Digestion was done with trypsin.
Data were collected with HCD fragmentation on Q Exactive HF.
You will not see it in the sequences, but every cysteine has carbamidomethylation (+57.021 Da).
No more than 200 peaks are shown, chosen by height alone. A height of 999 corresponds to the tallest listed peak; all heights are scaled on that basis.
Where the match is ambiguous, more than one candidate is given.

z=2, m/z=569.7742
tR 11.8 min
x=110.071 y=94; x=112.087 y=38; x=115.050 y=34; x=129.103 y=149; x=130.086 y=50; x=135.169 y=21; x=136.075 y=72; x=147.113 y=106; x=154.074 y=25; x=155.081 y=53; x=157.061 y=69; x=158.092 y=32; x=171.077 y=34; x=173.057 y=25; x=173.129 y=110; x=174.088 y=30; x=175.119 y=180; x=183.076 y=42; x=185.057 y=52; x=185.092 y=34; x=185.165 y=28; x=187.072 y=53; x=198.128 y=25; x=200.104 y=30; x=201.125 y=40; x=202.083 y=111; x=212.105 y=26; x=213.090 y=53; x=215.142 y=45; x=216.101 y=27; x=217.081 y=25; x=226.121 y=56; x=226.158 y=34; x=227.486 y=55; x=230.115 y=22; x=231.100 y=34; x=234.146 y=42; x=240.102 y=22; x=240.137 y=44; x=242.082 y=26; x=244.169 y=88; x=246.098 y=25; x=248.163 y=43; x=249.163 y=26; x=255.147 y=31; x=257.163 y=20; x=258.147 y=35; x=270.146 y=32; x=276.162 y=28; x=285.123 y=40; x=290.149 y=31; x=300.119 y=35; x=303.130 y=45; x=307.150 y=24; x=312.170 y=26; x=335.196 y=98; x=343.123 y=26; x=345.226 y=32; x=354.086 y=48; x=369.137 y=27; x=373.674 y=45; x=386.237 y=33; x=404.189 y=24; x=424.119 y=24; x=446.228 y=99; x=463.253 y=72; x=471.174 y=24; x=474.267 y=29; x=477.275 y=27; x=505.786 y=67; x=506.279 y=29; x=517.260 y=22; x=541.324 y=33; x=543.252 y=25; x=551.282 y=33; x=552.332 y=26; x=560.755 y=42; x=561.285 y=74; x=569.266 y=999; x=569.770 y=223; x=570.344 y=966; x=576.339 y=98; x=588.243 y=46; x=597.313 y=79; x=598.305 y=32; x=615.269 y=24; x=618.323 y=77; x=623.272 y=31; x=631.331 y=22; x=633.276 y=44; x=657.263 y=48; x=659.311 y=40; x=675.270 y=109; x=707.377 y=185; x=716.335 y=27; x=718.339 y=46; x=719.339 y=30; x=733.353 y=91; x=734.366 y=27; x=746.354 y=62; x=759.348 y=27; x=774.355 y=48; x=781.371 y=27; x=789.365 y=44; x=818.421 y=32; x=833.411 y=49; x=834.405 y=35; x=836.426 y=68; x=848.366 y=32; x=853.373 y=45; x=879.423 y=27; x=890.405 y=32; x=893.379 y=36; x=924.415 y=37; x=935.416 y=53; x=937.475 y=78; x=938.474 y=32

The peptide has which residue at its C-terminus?
Lysine (K).

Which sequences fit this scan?
SNTEMIQTSK
Certainty: firm

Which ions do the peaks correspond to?
147.113 [y_1]; 234.146 [y_2]; 335.196 [y_3]; 463.253 [y_4]; 576.339 [y_5]; 707.377 [y_6]; 836.426 [y_7]; 937.475 [y_8]; 202.083 [b_2]; 303.130 [b_3]; 129.103 [y_1-H2O]; 130.086 [y_1-NH3]; 446.228 [y_4-NH3]; 818.421 [y_7-H2O]; 517.260 [y_9-H2O++]; 185.057 [b_2-NH3]; 285.123 [b_3-H2O]; 174.088 [a_2]; 938.474 [y_8 M+1]

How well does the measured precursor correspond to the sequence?
The calculated value is m/z 569.7741, and the resulting error is +0.2 ppm.

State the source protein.
KRT15 protein (KRT15, Q17QL7), residues 308 to 317.

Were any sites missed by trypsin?
Zero.